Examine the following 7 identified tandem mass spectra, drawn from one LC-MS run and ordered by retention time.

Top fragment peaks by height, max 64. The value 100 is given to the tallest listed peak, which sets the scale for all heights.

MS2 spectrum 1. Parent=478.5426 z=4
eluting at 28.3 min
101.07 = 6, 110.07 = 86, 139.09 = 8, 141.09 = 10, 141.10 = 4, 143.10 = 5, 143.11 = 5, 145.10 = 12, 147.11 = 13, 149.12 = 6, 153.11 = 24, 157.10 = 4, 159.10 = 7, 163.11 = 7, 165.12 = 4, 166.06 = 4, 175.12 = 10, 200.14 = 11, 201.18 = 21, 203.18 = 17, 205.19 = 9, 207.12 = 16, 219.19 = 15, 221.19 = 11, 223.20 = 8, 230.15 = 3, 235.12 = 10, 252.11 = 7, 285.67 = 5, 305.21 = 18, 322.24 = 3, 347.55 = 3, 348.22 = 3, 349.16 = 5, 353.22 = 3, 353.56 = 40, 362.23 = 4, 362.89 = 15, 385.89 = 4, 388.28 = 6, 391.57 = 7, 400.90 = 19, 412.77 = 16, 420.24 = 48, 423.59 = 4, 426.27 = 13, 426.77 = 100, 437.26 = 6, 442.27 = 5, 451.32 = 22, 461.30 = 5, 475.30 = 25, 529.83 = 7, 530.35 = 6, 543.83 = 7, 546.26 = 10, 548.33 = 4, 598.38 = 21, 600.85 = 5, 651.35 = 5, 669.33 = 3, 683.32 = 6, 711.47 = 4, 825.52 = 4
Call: [iTRAQ8plex]-DK[iTRAQ8plex]PHNIFK[iTRAQ8plex] [0.99]
Modified residues: an iTRAQ 8-plex tag on the N-terminus, an iTRAQ 8-plex tag on K2 and an iTRAQ 8-plex tag on K8
Intensity explained: 51%
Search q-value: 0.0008
Source protein: DnaJ heat shock protein family (Hsp40) member B1 (DNAJB1, A0A8C2XWW2)
Order not shown by the fragments: none
Peaks accounted for: 110.07 = imm(H) | 207.12 = internal PH-CO | 235.12 = internal PH | 252.11 = internal HN | 305.21 = intact tag | 349.16 = internal PHN | 362.89 = b4^3+ | 400.90 = b5^3+ | 420.24 = b1 | 426.77 = b2^2+ | 451.32 = y1 | 475.30 = b3^2+ | 543.83 = b4^2+ | 598.38 = y2 | 600.85 = b5^2+ | 711.47 = y3 | 825.52 = y4

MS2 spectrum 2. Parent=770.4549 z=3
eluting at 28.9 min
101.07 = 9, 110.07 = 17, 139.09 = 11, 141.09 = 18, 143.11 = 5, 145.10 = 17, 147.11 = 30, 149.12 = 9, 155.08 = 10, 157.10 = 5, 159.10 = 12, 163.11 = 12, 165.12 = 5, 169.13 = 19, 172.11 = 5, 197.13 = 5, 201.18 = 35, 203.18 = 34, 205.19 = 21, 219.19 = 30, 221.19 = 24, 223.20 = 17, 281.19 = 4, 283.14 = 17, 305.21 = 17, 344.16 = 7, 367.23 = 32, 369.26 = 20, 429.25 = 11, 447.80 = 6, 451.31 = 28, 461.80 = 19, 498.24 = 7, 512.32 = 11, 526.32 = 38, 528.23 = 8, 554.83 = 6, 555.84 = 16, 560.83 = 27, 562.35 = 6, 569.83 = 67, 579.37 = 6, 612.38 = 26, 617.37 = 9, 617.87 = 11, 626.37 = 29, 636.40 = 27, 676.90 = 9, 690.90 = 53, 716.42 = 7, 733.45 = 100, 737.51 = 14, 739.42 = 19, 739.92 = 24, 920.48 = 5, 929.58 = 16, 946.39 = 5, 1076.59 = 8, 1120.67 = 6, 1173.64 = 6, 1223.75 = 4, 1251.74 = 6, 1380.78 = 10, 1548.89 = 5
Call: [iTRAQ8plex]-K[iTRAQ8plex]GQESLEPVPGQK[iTRAQ8plex] [0.99]
Modified residues: an iTRAQ 8-plex tag on the N-terminus, an iTRAQ 8-plex tag on K1 and an iTRAQ 8-plex tag on K13
Intensity explained: 57%
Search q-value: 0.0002
Source protein: Translation initiation factor eIF2B subunit gamma (EIF2B3, A0A452ESI9)
Order not shown by the fragments: G2-Q3
Peaks accounted for: 101.07 = imm(Q) | 155.08 = internal PG | 169.13 = internal PV-CO | 197.13 = internal PV | 305.21 = intact tag | 367.23 = y4^2+ | 369.26 = b1^2+ | 451.31 = y1 | 461.80 = b3^2+ | 526.32 = b4^2+ | 560.83 = b5-H2O^2+ | 562.35 = y2-NH3 | 569.83 = b5^2+ | 579.37 = y2 | 617.37 = b6-H2O^2+ | 617.87 = b6-NH3^2+ | 626.37 = b6^2+ | 636.40 = y3 | 690.90 = b7^2+ | 716.42 = y4-NH3 | 733.45 = y4 | 737.51 = b1 | 739.42 = b8^2+ | 739.92 = b8^2+ isotope | 929.58 = y6 | 1223.75 = a6 | 1251.74 = b6 | 1380.78 = b7

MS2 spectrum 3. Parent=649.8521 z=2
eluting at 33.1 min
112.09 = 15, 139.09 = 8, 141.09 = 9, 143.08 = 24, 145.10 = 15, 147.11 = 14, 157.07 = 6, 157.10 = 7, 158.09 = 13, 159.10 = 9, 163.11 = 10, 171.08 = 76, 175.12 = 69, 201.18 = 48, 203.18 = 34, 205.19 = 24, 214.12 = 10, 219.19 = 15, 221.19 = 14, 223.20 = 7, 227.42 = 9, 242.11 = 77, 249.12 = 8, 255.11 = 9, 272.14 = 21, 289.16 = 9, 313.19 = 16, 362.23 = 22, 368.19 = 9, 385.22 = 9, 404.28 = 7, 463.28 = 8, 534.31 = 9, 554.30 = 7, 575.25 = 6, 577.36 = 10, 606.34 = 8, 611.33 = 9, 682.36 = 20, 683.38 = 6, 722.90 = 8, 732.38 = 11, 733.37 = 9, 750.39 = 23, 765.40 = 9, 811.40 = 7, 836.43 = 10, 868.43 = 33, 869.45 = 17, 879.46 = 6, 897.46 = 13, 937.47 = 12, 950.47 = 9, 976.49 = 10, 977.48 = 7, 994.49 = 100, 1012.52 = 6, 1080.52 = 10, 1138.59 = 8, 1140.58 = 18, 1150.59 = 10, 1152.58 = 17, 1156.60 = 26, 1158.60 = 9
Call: [iTRAQ8plex]-GTADTFLNR [0.99]
Modified residues: an iTRAQ 8-plex tag on the N-terminus
Intensity explained: 24%
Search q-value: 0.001
Source protein: Phosphatidylserine lipase ABHD16A (ABHD16A, A0A8C2XZF4)
Order not shown by the fragments: D4-T5
Peaks accounted for: 112.09 = imm(R-NH3) | 158.09 = y1-NH3 | 175.12 = y1 | 272.14 = y2-NH3 | 289.16 = y2 | 362.23 = b1 | 385.22 = y3-NH3 | 463.28 = b2 | 534.31 = b3 | 732.38 = b5-H2O | 750.39 = b5 | 765.40 = y6 | 836.43 = y7 | 879.46 = b6-H2O | 897.46 = b6 | 937.47 = y8

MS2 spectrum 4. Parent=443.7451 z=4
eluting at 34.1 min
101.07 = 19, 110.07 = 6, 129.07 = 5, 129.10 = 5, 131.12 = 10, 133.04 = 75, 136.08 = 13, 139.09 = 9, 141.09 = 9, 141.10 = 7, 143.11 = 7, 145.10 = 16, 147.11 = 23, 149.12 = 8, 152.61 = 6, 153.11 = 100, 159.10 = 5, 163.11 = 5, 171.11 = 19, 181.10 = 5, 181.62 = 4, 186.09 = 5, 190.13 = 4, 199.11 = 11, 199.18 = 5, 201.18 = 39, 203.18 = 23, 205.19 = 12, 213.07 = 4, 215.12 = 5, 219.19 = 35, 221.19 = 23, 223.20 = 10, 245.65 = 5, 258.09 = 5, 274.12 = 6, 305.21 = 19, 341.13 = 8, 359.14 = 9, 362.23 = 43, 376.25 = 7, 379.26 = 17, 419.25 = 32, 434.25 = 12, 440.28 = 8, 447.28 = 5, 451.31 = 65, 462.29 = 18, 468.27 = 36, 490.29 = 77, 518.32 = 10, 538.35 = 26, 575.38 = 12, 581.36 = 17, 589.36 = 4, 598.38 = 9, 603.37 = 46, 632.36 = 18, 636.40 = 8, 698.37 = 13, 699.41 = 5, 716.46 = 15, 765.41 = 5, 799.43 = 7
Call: [iTRAQ8plex]-GQLLC[Carbamidomethyl]PTC[Carbamidomethyl]SK[iTRAQ8plex] [0.99]
Modified residues: an iTRAQ 8-plex tag on the N-terminus, carbamidomethylation on C5, carbamidomethylation on C8 and an iTRAQ 8-plex tag on K10
Intensity explained: 40%
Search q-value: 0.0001
Order not shown by the fragments: C5-P6
Peaks accounted for: 101.07 = imm(Q) | 133.04 = imm(C(cam)) | 305.21 = intact tag | 362.23 = b1 | 451.31 = y1 | 462.29 = a2 | 490.29 = b2 | 538.35 = y2 | 575.38 = a3 | 603.37 = b3 | 698.37 = y3 | 716.46 = b4 | 799.43 = y4

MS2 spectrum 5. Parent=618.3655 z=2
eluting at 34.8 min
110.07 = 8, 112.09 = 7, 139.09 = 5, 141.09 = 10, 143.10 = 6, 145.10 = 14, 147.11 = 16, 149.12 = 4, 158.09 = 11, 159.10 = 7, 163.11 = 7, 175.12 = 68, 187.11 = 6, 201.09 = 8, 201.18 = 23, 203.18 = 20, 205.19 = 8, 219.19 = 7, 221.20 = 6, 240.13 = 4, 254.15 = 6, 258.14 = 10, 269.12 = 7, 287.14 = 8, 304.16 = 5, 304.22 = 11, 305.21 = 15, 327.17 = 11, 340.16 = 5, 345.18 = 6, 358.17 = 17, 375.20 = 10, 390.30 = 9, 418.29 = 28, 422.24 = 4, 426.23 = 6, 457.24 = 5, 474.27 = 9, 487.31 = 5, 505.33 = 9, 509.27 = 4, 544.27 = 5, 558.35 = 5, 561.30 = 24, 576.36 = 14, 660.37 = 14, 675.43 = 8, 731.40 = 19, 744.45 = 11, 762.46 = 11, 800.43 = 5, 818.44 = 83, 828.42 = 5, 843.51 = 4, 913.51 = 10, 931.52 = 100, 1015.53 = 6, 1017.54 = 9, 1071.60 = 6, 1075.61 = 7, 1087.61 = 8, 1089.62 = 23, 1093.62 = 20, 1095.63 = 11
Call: [iTRAQ8plex]-ISAVSVAER [0.99]
Modified residues: an iTRAQ 8-plex tag on the N-terminus
Intensity explained: 49%
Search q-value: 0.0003
Source protein: ATP-dependent RNA helicase A (DHX9, A0A452F5Z4)
Order not shown by the fragments: none
Peaks accounted for: 112.09 = imm(R-NH3) | 158.09 = y1-NH3 | 175.12 = y1 | 187.11 = internal VS | 201.09 = internal AE | 240.13 = internal SAV-H2O | 258.14 = internal SAV | 287.14 = y2-NH3 | 304.16 = y2 | 345.18 = internal SAVS | 358.17 = y3-NH3 | 375.20 = y3 | 390.30 = a1 | 418.29 = b1 | 457.24 = y4-NH3 | 474.27 = y4 | 505.33 = b2 | 544.27 = y5-NH3 | 561.30 = y5 | 576.36 = b3 | 660.37 = y6 | 675.43 = b4 | 731.40 = y7 | 744.45 = b5-H2O | 762.46 = b5 | 800.43 = y8-H2O | 818.44 = y8

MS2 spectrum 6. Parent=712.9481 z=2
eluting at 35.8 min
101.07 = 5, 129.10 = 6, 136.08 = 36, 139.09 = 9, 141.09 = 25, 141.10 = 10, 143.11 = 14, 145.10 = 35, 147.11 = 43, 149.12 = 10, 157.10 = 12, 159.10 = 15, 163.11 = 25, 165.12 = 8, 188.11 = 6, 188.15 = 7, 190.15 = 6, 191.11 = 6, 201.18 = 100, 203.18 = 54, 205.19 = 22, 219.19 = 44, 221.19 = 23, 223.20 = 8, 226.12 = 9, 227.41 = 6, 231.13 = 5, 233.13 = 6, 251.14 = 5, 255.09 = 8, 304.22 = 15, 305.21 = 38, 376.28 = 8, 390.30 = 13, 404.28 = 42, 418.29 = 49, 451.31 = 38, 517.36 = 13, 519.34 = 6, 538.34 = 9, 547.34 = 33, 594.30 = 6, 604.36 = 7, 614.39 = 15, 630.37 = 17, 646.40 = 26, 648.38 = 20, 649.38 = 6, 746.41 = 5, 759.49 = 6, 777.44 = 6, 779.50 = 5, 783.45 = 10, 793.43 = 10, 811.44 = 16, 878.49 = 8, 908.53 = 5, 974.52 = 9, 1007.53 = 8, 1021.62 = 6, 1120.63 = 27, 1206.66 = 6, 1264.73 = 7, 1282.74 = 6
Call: [iTRAQ8plex]-VIEIQSK[iTRAQ8plex] [0.98]
Modified residues: an iTRAQ 8-plex tag on the N-terminus and an iTRAQ 8-plex tag on K7
Intensity explained: 16%
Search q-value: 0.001
Order not shown by the fragments: none
Peaks accounted for: 101.07 = imm(Q) | 376.28 = a1 | 404.28 = b1 | 451.31 = y1 | 517.36 = b2 | 538.34 = y2 | 646.40 = b3 | 649.38 = y3-NH3 | 759.49 = b4 | 779.50 = y4 | 908.53 = y5 | 1021.62 = y6

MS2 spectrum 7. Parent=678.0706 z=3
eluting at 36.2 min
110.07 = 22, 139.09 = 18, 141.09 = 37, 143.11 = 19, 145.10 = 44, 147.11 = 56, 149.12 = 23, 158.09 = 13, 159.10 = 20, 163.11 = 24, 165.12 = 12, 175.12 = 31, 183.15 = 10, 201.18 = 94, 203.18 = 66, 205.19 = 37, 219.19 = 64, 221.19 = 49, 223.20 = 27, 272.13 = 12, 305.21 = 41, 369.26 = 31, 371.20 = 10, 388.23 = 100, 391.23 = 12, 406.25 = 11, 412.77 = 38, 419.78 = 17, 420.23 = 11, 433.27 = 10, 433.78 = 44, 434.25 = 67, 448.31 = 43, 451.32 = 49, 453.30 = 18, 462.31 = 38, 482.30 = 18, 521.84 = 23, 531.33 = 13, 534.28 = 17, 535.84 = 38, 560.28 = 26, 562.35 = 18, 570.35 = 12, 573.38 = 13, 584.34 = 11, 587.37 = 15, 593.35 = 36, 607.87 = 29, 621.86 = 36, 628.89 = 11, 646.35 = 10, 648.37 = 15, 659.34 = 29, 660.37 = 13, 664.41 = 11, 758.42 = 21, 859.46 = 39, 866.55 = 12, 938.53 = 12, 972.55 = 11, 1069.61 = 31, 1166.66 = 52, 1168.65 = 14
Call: [iTRAQ8plex]-EK[iTRAQ8plex]PPITVVGDVGGR [0.99]
Modified residues: an iTRAQ 8-plex tag on the N-terminus and an iTRAQ 8-plex tag on K2
Intensity explained: 31%
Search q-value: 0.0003
Order not shown by the fragments: G9-D10, V11-G13
Peaks accounted for: 158.09 = y1-NH3 | 175.12 = y1 | 272.13 = y3-NH3 | 371.20 = y4-NH3 | 388.23 = y4 | 406.25 = a1 | 433.78 = b2^2+ | 434.25 = b1 | 482.30 = b3^2+ | 560.28 = y6 | 587.37 = b5^2+ | 628.89 = b6-H2O^2+ | 659.34 = y7 | 758.42 = y8 | 859.46 = y9 | 866.55 = b2 | 972.55 = y10 | 1069.61 = y11 | 1166.66 = y12

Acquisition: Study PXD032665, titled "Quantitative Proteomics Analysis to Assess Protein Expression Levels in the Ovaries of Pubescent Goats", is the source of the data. This sample is of Capra hircus origin. Experimental condition: strain: Anhui white goat; material: ovary; itraq mix: prepubertal and pubertal ovaries. Proteolytic enzyme: trypsin. The measurements were made on Q Exactive HF.